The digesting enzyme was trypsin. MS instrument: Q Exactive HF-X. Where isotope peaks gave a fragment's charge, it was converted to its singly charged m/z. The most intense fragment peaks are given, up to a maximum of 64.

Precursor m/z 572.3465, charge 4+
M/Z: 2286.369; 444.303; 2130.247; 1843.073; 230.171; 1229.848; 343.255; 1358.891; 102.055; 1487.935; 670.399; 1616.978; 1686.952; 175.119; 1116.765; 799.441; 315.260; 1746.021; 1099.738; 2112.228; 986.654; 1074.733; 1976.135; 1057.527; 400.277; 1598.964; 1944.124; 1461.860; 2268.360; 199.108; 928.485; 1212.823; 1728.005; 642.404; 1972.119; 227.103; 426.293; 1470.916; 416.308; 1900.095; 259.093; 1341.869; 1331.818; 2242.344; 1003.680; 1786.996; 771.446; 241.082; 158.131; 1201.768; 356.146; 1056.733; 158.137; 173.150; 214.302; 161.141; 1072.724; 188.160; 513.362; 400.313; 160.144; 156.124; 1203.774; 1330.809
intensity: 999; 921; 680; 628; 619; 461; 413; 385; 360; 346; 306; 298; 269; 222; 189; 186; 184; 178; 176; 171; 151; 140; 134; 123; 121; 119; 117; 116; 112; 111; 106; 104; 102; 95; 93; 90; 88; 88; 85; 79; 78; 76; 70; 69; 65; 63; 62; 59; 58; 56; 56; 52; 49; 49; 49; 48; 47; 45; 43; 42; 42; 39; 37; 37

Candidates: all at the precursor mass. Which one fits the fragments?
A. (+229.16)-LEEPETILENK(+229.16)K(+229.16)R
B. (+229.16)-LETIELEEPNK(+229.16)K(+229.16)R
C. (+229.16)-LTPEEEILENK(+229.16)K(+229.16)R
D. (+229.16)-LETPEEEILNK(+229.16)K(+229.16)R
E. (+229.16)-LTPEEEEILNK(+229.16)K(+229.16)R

The answer is E, (+229.16)-LTPEEEEILNK(+229.16)K(+229.16)R. The b and y ion matches total 7 for A, 5 for B, 14 for C, 14 for D and 16 for E.

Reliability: 0.99
Ion assignments: y1 = 175.119, y4 = 1003.680, y5 = 1116.765, y6 = 1229.848, y7 = 1358.891, y8 = 1487.935, y9 = 1616.978, y10 = 1746.021, y11 = 1843.073, y12 = 1944.124, b1 = 343.255, b2 = 444.303, b4 = 670.399, b5 = 799.441, b6 = 928.485, b7 = 1057.527, y4-NH3 = 986.654, y5-NH3 = 1099.738, y6-NH3 = 1212.823, y7-NH3 = 1341.869, y8-NH3 = 1470.916, y9-H2O = 1598.964, y10-H2O = 1728.005, b2-H2O = 426.293, a1 = 315.260, a2 = 416.308, a3 = 513.362, a4 = 642.404, a5 = 771.446, precursor = 2286.369, TP internal = 199.108, PE internal = 227.103, EE-H2O internal = 241.082, EE internal = 259.093, PEE internal = 356.146, imm. E = 102.055, intact tag = 230.171